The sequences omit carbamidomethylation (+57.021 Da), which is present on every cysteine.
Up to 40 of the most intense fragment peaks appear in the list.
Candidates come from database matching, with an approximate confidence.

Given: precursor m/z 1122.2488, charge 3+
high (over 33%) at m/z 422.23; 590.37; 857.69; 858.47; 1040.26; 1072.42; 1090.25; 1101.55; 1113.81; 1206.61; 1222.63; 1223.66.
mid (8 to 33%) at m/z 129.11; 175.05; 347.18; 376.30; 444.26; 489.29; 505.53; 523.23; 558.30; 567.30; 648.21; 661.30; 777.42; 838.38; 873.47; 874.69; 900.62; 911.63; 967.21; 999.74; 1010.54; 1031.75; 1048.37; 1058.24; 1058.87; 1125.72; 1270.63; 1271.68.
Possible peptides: {"KQGPGVVTAGDIVPPAGVTVHNPDM(+15.99)HIATLNDK": "fairly high"}
Calculated mass: 3363.7245 Da | Matched intensity: 38% | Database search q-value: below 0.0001 | Organism: Mycolicibacterium smegmatis | Order not shown by the fragments: K1-V6, T8-A9, G10-D11, I12-V13, P14-T19, V20-N22, P23-M25, H26-I27, N31-K33
Fragment assignments: y_20++ at 1072.42; b_13 at 1222.63; b_13 13C at 1223.66; y_5 at 590.37; b_6 at 567.30; b_22++ at 1048.37; b_2++ or y_1-H2O at 129.11; b_19++ at 873.47; y_3 at 376.30; b_9 at 838.38; y_26+++ at 900.62; b_11 at 1010.54; y_4 at 489.29; y_8 at 911.63; y_6 at 661.30; y_11 at 1270.63

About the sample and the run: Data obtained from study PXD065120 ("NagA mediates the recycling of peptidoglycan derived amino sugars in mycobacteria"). The analysed material came from Mycolicibacterium smegmatis. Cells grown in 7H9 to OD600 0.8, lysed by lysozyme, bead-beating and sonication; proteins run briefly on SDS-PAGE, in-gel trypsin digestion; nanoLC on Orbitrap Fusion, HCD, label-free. Conditions of this sample: material: whole cells; medium: Middlebrook 7H9; time: mid-exponential phase (OD600 0.8); genotype: nagA deletion mutant. Proteins were cut into peptides with trypsin. These spectra were measured on Orbitrap Fusion. Fragments were measured at unit resolution, so match them within 0.5 m/z.